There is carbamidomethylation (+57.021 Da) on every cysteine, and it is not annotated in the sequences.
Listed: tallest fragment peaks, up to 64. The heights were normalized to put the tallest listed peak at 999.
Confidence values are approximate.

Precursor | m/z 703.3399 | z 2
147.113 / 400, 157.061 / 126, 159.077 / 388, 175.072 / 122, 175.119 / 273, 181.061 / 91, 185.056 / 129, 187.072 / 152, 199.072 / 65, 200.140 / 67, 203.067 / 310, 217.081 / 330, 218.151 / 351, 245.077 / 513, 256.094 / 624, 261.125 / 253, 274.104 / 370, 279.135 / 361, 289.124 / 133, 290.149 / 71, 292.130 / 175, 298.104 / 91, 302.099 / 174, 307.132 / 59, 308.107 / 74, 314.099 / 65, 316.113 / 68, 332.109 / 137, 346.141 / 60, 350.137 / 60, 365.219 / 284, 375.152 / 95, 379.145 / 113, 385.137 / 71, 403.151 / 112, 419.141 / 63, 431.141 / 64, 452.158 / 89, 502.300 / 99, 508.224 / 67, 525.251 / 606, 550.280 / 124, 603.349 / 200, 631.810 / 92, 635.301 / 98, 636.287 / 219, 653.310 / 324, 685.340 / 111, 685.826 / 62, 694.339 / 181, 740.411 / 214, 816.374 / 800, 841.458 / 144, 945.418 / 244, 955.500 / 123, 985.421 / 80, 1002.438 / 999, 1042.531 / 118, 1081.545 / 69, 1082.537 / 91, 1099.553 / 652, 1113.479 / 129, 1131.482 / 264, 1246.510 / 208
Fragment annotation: 1099.553 y10; 279.135 a2; 175.119 y1; 740.411 y6; 603.349 y5; 694.339 parent-H2O++; 841.458 y7; 550.280 y10++; 955.500 y8; 1042.531 y9; 502.300 y4; 631.810 y11++; 290.149 y2; 1081.545 y10-H2O; 346.141 b3-H2O; 307.132 b2
Best match: [Acetyl]-TYGSNTHTLVDR
Est. probability: 0.70
Competing matches: other (0.30)
Measured neutral mass: 1404.665 Da

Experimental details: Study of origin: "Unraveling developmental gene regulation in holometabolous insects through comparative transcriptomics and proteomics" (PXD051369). This one is from Bombyx mori. Conditions of this sample: material: whole animal; time: pupa, day 3 post-pupation; stage: pupa. Digested with trypsin. For these measurements the instrument was Orbitrap Exploris 480 and fragmentation was done by HCD.